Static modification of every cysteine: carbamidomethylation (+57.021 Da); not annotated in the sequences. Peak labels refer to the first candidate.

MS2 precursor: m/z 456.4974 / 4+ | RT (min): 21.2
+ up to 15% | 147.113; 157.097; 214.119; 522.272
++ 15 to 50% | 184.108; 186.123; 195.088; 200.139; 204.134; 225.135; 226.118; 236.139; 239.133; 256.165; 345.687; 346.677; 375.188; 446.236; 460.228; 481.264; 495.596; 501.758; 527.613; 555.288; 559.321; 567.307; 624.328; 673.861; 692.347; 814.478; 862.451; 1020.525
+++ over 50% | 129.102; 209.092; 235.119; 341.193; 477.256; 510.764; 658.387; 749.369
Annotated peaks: none made
Sequences that fit: unidentified
Measured neutral mass: 1821.960 Da

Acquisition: The protein sample was treated with trypsin for digestion. Acquisition: HCD on Orbitrap Fusion.